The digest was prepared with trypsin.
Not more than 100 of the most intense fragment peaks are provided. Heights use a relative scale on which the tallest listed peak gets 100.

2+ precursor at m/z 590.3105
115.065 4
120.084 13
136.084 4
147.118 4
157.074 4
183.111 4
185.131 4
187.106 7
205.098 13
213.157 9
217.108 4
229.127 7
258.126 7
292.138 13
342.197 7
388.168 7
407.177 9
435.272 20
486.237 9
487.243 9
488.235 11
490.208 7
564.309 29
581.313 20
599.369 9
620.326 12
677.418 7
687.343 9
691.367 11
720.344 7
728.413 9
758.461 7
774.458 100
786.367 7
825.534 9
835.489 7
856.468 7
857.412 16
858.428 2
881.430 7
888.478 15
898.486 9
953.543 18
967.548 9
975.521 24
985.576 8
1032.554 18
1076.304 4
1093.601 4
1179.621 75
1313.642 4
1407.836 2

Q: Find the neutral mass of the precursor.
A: Multiplying (m/z − 1.00728) by 2 gives a neutral mass of 1178.606 Da.

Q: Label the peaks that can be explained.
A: 120.084 immonium F, 205.098 b2, 292.138 b3, 388.168 b4-H2O, 435.272 y3, 564.309 y4, 581.313 parent-H2O²⁺, 677.418 y5, 774.458 y6, 888.478 y7, 975.521 y8, 1032.554 y9, 1179.621 parent

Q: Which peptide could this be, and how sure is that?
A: FGSNPLEFLR
Assignment confidence: 99%
Alternative assignments: none in contention